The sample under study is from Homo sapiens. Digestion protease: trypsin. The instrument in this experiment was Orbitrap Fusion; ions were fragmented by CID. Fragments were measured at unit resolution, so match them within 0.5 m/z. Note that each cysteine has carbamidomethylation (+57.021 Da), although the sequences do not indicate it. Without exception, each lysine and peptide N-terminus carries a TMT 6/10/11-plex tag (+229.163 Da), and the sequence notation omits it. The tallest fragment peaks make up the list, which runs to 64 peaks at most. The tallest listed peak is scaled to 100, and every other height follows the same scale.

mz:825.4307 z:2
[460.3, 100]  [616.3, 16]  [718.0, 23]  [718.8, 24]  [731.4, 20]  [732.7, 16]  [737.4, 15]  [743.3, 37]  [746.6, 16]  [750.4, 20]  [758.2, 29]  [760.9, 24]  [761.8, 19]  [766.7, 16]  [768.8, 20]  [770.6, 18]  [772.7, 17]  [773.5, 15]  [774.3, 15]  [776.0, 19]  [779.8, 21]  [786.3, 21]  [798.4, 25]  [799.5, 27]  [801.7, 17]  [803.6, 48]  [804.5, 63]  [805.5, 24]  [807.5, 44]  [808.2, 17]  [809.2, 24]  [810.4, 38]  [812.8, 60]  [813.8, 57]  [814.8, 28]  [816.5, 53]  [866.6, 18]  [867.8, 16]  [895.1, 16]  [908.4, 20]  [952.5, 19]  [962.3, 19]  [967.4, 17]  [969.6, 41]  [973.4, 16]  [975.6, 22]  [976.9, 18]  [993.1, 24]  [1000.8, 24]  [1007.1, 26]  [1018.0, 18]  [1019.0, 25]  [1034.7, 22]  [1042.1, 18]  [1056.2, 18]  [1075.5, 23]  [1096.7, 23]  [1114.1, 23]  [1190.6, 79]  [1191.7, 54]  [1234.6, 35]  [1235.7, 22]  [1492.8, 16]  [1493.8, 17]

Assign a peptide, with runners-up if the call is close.
WTVTTLSGDMGPR (prob. 0.90)

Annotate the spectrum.
460.3: y4, 1234.6: y12, 616.3: b3, 1075.5: b8, 1190.6: b9, 816.5: precursor-H2O 2+, 1191.7: b9 iso1, 1235.7: y12 iso1

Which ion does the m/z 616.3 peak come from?
That's b3 at m/z 616.3, in other words the first 3 residues (WTV), charge 1+.

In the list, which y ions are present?
y4 and y12.

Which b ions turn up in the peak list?
b3, b8 and b9.